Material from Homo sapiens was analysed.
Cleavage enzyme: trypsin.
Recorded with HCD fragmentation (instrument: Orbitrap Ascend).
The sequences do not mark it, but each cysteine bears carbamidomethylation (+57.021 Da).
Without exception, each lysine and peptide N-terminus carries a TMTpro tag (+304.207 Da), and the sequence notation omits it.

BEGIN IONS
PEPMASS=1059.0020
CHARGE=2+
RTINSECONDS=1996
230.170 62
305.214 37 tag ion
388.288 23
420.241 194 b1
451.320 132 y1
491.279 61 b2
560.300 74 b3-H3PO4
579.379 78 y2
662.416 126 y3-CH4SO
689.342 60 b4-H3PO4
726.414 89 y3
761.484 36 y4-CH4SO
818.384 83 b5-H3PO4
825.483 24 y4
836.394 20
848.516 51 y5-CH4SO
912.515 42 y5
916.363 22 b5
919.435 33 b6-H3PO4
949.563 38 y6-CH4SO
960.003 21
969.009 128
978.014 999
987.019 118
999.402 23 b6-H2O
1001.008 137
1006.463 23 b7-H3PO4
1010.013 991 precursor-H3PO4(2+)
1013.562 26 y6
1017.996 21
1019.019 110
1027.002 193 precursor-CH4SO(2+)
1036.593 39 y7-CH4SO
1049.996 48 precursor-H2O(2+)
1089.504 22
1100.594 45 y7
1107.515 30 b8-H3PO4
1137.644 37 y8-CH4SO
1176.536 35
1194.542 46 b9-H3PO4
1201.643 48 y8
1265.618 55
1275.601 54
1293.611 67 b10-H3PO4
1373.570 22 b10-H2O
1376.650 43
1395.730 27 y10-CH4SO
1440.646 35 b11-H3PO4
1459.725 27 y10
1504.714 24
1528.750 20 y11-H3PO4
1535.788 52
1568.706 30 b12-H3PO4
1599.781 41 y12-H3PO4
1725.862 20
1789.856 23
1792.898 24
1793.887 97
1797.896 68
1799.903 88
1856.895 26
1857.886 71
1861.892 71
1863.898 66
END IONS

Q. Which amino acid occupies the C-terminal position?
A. Lysine, K.

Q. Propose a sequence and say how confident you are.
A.
1) DAS(ph)EETSTSVM(ox)QK, near certain, 99%